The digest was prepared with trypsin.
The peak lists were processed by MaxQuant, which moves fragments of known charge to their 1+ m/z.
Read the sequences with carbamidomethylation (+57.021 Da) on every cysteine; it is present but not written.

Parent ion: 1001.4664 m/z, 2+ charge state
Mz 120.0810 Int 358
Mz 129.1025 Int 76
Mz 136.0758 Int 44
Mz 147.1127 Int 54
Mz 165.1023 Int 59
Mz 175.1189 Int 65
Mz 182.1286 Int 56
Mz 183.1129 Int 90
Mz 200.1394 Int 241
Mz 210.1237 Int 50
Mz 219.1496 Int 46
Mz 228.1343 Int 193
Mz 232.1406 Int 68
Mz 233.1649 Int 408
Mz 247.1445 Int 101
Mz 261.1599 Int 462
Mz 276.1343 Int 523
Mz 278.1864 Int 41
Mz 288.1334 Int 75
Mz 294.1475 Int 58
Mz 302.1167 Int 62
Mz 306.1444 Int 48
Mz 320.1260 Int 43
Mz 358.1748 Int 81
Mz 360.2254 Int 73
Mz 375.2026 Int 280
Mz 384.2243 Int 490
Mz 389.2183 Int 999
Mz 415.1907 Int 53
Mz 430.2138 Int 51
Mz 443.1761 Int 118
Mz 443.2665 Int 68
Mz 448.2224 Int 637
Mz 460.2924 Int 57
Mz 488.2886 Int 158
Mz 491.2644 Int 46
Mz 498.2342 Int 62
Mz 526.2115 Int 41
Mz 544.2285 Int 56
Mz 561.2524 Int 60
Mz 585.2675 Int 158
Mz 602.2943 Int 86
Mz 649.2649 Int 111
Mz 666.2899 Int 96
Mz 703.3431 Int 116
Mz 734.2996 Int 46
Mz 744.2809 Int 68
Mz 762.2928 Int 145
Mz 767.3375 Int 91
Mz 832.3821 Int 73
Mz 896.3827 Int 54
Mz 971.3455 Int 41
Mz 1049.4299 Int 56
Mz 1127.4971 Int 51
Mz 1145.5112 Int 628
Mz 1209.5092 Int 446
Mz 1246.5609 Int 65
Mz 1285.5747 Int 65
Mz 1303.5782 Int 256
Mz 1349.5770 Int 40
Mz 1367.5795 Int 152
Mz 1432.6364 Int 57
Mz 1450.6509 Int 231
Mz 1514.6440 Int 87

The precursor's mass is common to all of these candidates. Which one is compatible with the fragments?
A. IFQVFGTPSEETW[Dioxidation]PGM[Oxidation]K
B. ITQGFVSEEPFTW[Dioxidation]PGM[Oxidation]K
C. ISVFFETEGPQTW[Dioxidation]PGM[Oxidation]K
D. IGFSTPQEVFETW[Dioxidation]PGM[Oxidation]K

A (IFQVFGTPSEETW[Dioxidation]PGM[Oxidation]K). Matched b and y ions per candidate: 12 for A, 5 for B, 5 for C and 6 for D.

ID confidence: 85%
Other possibilities: IFQVFGTPSEETW[Dioxidation]P[Oxidation]GMK - 5%
Matched peaks (best match):
* 120.08 = Imm-F
* 129.10 = y1-18
* 147.11 = y1
* 200.14 = int(QV-28)
* 219.15 = int(VF-28)
* 228.13 = int(QV)
* 233.16 = a2
* 247.14 = int(VF)
* 261.16 = b2
* 276.13 = int(FQ)
* 288.13 = int(FGT-18)
* 294.15 = y2
* 302.12 = int(PGM[Oxidation])
* 306.14 = int(FGT)
* 320.13 = int(TW[Dioxidation])
* 375.20 = int(FQV)
* 384.22 = y4-64
* 389.22 = b3
* 430.21 = y4-18
* 443.18 = int(PSEE)
* 448.22 = y4
* 460.29 = a4
* 488.29 = b4
* 544.23 = int(PSEET)
* 602.29 = y5-64
* 649.26 = y5-17
* 666.29 = y5
* 703.34 = y6-64
* 762.29 = int(PSEETW[Dioxidation])
* 767.34 = y6
* 832.38 = y7-64
* 896.38 = y7
* 1145.51 = y10-64
* 1209.51 = y10
* 1246.56 = y11-64
* 1303.58 = y12-64
* 1349.58 = y12-18
* 1367.58 = y12
* 1450.65 = y13-64
* 1514.64 = y13